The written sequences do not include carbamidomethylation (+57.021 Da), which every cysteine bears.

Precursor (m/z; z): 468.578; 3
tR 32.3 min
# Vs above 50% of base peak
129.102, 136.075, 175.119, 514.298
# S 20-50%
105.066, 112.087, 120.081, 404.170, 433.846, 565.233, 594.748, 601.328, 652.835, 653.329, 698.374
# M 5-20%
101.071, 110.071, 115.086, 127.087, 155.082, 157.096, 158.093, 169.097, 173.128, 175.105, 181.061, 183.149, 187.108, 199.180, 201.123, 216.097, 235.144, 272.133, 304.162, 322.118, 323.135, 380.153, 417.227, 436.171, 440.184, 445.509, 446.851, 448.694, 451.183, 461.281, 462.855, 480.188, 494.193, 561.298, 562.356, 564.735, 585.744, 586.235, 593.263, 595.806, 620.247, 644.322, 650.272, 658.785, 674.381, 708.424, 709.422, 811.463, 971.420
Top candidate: VNNKDLPSPIER with a sodium ion in place of a proton (+21.982 Da) (unlocalised), 90%
Observed mass: 1402.712 Da
Ion assignments: 175.12 y1; 304.16 y2; 514.30 y4; 601.33 y5; 698.37 y6; 811.46 y7; 595.81 y10²⁺; 652.84 y11²⁺; 593.26 b5; 158.09 y1-NH3; 644.32 y11-NH3²⁺; 380.15 int. NKD[Cation:Na]; 494.19 int. NNKD[Cation:Na]; 112.09 imm. R-NH3

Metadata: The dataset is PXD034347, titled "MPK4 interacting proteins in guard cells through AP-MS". Source species: Arabidopsis thaliana. Sample details: treatment: bait: anti-FLAG immunoprecipitation; extract: anti-FLAG immunoprecipitate. Enzyme: trypsin. Note that the data were acquired on Q Exactive with HCD fragmentation.